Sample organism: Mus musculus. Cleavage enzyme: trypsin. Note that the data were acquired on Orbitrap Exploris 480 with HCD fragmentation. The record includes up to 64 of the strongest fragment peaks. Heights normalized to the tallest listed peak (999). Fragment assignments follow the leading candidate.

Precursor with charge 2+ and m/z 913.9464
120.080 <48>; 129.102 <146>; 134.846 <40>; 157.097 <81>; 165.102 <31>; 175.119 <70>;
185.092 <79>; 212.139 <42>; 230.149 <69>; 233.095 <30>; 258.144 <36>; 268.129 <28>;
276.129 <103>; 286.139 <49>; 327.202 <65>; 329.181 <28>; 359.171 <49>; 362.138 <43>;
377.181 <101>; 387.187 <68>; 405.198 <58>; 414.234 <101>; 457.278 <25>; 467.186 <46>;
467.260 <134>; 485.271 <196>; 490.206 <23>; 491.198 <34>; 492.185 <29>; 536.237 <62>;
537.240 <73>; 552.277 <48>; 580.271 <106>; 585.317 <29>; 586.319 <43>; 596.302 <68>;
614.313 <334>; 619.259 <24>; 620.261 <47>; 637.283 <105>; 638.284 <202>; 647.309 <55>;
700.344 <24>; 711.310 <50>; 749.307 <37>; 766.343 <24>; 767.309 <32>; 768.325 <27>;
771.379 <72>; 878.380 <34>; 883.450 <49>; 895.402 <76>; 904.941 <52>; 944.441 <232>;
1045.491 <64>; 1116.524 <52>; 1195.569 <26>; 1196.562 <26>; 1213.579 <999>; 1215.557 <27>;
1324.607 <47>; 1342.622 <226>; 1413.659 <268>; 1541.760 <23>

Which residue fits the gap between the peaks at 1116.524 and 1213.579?
Observed 97.055, residue mass 97.053, matched to proline (P).

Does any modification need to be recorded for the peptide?
No, there is none to report.

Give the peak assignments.
157.097 a2, 175.119 y1, 185.092 b2, 212.139 internal TK-H2O, 230.149 internal TK, 258.144 a3, 268.129 b3-H2O, 286.139 b3, 327.202 internal PTK, 329.181 internal KAE, 359.171 y3-H2O, 377.181 y3, 414.234 b4, 457.278 a5, 467.260 b5-H2O, 485.271 b5, 586.319 a6, 596.302 b6-H2O, 614.313 b6, 647.309 y6, 771.379 y15^2, 883.450 b9, 904.941 precursor-H2O^2, 944.441 y9, 1045.491 y10, 1116.524 y11, 1195.569 y12-H2O, 1196.562 y12-NH3, 1213.579 y12, 1324.607 y13-H2O, 1342.622 y13, 1413.659 y14, 1541.760 y15

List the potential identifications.
SPTKAEPATPAEAAQSDR
Confidence: secure, 99%

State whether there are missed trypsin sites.
Uncut after K4; total 1.

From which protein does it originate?
Myb-binding protein 1A (Mybbp1a, Q7TPV4), residues 6 to 23.

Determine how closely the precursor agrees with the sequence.
Error in ppm: -1.3 (calculated m/z 913.9476).